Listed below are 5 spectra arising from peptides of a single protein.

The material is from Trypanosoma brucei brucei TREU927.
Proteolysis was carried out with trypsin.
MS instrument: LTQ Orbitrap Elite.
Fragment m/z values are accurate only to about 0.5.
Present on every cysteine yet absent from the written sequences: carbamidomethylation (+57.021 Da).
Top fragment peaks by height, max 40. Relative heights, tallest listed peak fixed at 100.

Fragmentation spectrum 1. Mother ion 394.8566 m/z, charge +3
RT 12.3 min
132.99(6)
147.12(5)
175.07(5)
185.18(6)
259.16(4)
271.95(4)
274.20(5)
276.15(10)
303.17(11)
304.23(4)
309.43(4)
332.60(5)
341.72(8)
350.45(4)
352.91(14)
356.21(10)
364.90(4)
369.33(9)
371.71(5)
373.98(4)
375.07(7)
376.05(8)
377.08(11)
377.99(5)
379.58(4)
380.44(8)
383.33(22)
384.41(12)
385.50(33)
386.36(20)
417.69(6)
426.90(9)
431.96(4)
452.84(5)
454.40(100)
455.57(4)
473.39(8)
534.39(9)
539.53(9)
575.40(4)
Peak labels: 147.12 y1 +K; 303.17 y3 +GV; 473.39 y5 +GI; 454.40 y8^2 +DRY; 534.39 y9^2 +C; 276.15 b2 +DC
Proposed peptide: DCDRYGIGVK (99%)

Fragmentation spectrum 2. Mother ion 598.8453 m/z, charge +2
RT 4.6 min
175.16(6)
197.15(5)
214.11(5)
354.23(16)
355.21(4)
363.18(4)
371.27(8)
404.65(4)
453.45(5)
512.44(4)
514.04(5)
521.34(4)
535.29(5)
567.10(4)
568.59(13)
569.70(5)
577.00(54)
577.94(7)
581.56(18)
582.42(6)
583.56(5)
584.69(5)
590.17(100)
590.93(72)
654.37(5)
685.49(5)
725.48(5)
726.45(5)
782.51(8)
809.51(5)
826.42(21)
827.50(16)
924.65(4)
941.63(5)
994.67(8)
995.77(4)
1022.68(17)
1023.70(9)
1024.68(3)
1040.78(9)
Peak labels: 175.16 y1 +R; 371.27 y3 +PV; 685.49 y7; 827.50 y9 +AA; 941.63 y10 +N; 1040.78 y11 +V; 654.37 b7; 725.48 b8 +A; 826.42 b9 +T; 1022.68 b11 +PV; 354.23 y3-NH3; 994.67 a11; 590.17 precursor-H2O^2; 355.21 y3-NH3 iso1; 1023.70 b11 iso1
Proposed peptide: RVNAAAAATPVR (99%)

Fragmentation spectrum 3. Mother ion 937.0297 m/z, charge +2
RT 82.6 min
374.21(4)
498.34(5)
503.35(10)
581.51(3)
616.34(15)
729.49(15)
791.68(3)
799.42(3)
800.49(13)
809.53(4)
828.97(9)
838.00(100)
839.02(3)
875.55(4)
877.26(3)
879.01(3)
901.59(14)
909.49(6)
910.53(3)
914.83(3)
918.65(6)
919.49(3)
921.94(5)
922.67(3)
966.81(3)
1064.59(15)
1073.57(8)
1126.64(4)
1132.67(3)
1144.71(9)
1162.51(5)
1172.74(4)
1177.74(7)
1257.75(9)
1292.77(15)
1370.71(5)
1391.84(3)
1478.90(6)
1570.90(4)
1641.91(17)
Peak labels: 374.21 y4; 503.35 y5 +E; 616.34 y6 +I; 729.49 y7 +L; 800.49 y8 +A; 901.59 y9 +T; 1064.59 y10 +Y; 1177.74 y11 +L; 1292.77 y12 +D; 1391.84 y13 +V; 1478.90 y14 +S; 838.00 y16^2 +PV; 581.51 b6; 809.53 b8 +DL; 1073.57 b10 +YT; 1144.71 b11 +A; 1257.75 b12 +L; 1370.71 b13 +I; 1570.90 b15 +EA; 1641.91 b16 +A; 828.97 y16-H2O^2; 1126.64 b11-H2O
Proposed peptide: VVPVSVDLYTALIEAAGR (90%)

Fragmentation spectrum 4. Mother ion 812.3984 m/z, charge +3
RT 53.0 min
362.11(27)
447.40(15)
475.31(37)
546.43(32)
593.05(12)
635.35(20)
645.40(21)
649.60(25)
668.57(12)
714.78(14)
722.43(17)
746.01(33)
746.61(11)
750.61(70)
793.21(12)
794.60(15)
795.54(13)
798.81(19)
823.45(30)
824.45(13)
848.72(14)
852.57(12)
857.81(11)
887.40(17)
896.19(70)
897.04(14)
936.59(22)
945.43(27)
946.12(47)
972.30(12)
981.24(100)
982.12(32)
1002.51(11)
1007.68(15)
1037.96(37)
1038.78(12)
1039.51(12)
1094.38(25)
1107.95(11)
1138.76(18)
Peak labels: 635.35 y5; 722.43 y6 +S; 823.45 y7 +T; 936.59 y8 +I; 852.57 y15^2; 896.19 y16^2 +S; 945.43 y17^2 +V; 1037.96 y19^2 +IA; 1094.38 y20^2 +L; 546.43 b5; 645.40 b6 +V; 593.05 b11^2; 649.60 b12^2 +I; 750.61 b14^2 +MA; 857.81 b16^2 +IT; 848.72 b16-H2O^2; 362.11 b3 or y6^2; 475.31 y4 or b4; 714.78 b13^2 or b20-H2O^3; 981.24 y18^2 or b18^2; 1007.68 y9 or b19-H2O^2; 824.45 y7 iso1
Proposed peptide: [-17.0265]-QHLIAVSAEDHIMAITSCAQTR (99%)

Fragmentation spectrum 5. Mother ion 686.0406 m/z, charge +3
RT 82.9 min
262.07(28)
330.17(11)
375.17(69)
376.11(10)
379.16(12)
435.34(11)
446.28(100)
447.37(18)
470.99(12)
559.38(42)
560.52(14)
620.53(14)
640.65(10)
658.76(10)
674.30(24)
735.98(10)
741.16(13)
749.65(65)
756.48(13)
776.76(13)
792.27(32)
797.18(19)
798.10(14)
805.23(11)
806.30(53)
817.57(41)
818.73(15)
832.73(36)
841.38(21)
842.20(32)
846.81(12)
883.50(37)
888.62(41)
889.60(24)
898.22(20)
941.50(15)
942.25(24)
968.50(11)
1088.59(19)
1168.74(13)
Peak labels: 262.07 y2 +SR; 375.17 y3 +L; 446.28 y4 +A; 559.38 y5 +L; 817.57 y7 +EE; 888.62 y8 +A; 1088.59 y10 +SL; 756.48 b6; 435.34 b7^2 +L; 968.50 b8 +V; 1168.74 b10 +SL; 620.53 b11^2 +A; 749.65 b13^2 +EE; 806.30 b14^2 +L; 898.22 b16^2 +AL; 941.50 b17^2 +S; 797.18 b14-H2O^2; 832.73 b15-H2O^2; 379.16 a3 or b6^2; 841.38 b15^2 or a7; 376.11 y3 iso1; 447.37 y4 iso1; 560.52 y5 iso1; 818.73 y7 iso1; 889.60 y8 iso1
Proposed peptide: YQDVIHLVSLAEELALSR (99%)

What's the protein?
Pentacotripeptide-repeat region of PRORP domain-containing protein (Tb10.389.0260, Q388S7).

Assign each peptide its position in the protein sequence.
QHLIAVSAEDHIMAITSCAQTR (337-358), VVPVSVDLYTALIEAAGR (418-435), RVNAAAAATPVR (745-756), YQDVIHLVSLAEELALSR (788-805), DCDRYGIGVK (806-815).

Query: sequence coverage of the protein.
9% (80 of 928 residues).